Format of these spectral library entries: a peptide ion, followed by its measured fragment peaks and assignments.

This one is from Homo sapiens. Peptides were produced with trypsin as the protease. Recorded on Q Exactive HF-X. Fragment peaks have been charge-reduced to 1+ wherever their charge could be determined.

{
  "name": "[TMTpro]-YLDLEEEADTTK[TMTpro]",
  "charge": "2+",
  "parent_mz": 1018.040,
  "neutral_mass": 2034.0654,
  "x": [110.0718, 136.0760, 138.0552, 168.0659, 173.1499, 175.1192, 175.1568, 179.1701, 229.1302, 230.1704, 232.1770, 233.1802, 248.1945, 300.4445, 305.2144, 323.2251, 348.2568, 374.2372, 376.2525, 388.2890, 440.2834, 451.3207, 456.2102, 468.2787, 487.3204, 548.3744, 552.3694, 560.3750, 581.3631, 635.4053, 653.4166, 696.3900, 768.4450, 781.4777, 809.4747, 839.4811, 910.5273, 938.5178, 950.5162, 968.5229, 1039.5656, 1067.5603, 1097.5663, 1168.6083, 1196.6034, 1208.5951, 1226.6151, 1267.6423, 1339.6952, 1382.6650, 1454.7220, 1483.7164, 1566.7592, 1567.8053, 1730.8695, 1855.9448, 1856.9261, 1860.9491, 1872.9619, 1873.9453, 1878.9568, 1971.0133, 2017.0624, 2035.0757],
  "I": [21, 6, 12, 4, 6, 16, 5, 5, 4, 55, 12, 20, 4, 7, 48, 32, 21, 4, 5, 15, 28, 73, 6, 70, 10, 33, 32, 6, 27, 11, 57, 100, 23, 8, 24, 26, 10, 40, 5, 17, 4, 33, 16, 4, 30, 4, 6, 15, 22, 39, 11, 8, 4, 10, 5, 4, 8, 9, 5, 33, 58, 7, 11, 66],
  "annotation": ["", "Y immonium", "", "", "", "", "", "", "", "", "", "", "", "", "intact tag", "", "", "", "", "", "a1", "y1", "", "b1", "", "", "y2", "", "b2", "y3-H2O", "y3", "b3", "y4", "a4", "b4", "y5", "a5", "b5", "y6-H2O", "y6", "a6", "b6", "y7", "a7", "b7", "y8-H2O", "y8", "b8", "y9", "b9", "y10", "b10", "b11-H2O", "y11", "", "", "", "", "", "", "", "", "", "precursor"]
}
Conf.: 0.99

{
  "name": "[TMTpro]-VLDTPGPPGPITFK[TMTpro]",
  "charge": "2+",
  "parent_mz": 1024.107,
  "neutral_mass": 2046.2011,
  "x": [120.0811, 138.0551, 155.0815, 175.1190, 179.1698, 230.1703, 232.1768, 233.1801, 252.1344, 300.4449, 305.2141, 323.2250, 337.2231, 349.1868, 365.2170, 376.2879, 388.2881, 404.2831, 406.2091, 434.2768, 451.3204, 462.2715, 517.3675, 519.2925, 545.3087, 563.3198, 588.3514, 598.3893, 616.3452, 631.3904, 632.3948, 689.4151, 689.4544, 699.4369, 705.4481, 715.4317, 717.3957, 733.4423, 812.4815, 830.4945, 846.4518, 864.4619, 887.5167, 909.5749, 931.5358, 966.5963, 984.5681, 999.5626, 1003.5762, 1045.6373, 1063.6494, 1138.6425, 1153.6362, 1157.6472, 1160.7019, 1217.7222, 1260.7028, 1314.7756, 1348.7806, 1415.8239, 1643.9281, 1886.0784, 1891.0948, 2047.2129],
  "I": [3, 5, 11, 3, 3, 23, 5, 10, 7, 4, 25, 3, 3, 3, 4, 29, 6, 68, 9, 7, 42, 11, 23, 5, 5, 3, 4, 24, 11, 3, 100, 9, 3, 42, 10, 7, 5, 50, 3, 4, 4, 5, 29, 29, 3, 21, 4, 12, 13, 3, 40, 7, 10, 6, 98, 27, 3, 61, 3, 10, 3, 16, 16, 15],
  "annotation": ["F immonium", "", "internal PG", "", "", "", "", "", "internal PGP", "", "intact tag", "", "", "internal PGPP", "internal PGPI", "a1", "", "b1", "internal PGPPG", "", "y1", "internal PPGPI", "b2", "", "", "internal PPGPIT", "", "y2", "", "", "b3", "", "", "y3", "a4", "b4-H2O", "", "b4", "b5-H2O", "b5", "", "", "b6", "y5", "", "y6", "b7", "", "", "y7-H2O", "y7", "b9", "", "", "y8", "y9", "", "y10", "b11", "y11", "y13", "", "", "precursor"]
}
Conf.: 0.99

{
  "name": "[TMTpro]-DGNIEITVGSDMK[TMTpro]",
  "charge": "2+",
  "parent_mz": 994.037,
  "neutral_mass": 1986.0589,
  "x": [138.0551, 173.1497, 175.1191, 178.1665, 179.1702, 230.1705, 232.1773, 233.1799, 233.1874, 248.1939, 305.2142, 323.2251, 348.2568, 388.2882, 414.1987, 420.2421, 426.2397, 451.3207, 477.2636, 563.3116, 582.3619, 591.3072, 592.2917, 676.3965, 679.3062, 686.3228, 697.3894, 704.3911, 784.4217, 805.4381, 816.4062, 823.4329, 832.4344, 833.4341, 841.4424, 880.4206, 886.4387, 918.5236, 940.5119, 946.5182, 1003.5379, 1019.5731, 1023.5506, 1029.5555, 1041.5588, 1047.5662, 1118.6393, 1124.5514, 1128.6274, 1146.6362, 1154.6429, 1203.6556, 1283.6853, 1396.7715, 1405.7155, 1536.7539, 1567.8376, 1682.8647, 1807.9188, 1813.9337, 1825.9368, 1830.9497, 1969.0500, 1987.0712],
  "I": [6, 4, 5, 2, 3, 36, 8, 10, 3, 2, 19, 5, 3, 8, 2, 42, 3, 44, 9, 9, 56, 54, 4, 21, 3, 3, 15, 38, 13, 9, 3, 3, 3, 100, 55, 2, 4, 8, 24, 51, 8, 2, 3, 25, 45, 30, 3, 4, 16, 12, 17, 9, 12, 5, 16, 3, 7, 4, 6, 10, 23, 39, 9, 50],
  "annotation": ["", "", "", "", "", "", "", "", "", "", "intact tag", "", "", "", "internal GNIE", "b1", "", "y1", "b2", "a3", "y2", "b3", "", "a4", "", "", "y3", "b4", "y4", "a5", "b5-NH3", "y5-H2O", "", "b5", "y5", "", "", "a6", "y6", "b6", "", "a7", "y7-H2O", "b7-H2O", "y7", "b7", "a8", "", "b8-H2O", "b8", "y8", "b9", "y9", "y10", "b11", "b12", "y12", "", "", "", "", "", "", "precursor"]
}
Conf.: 0.99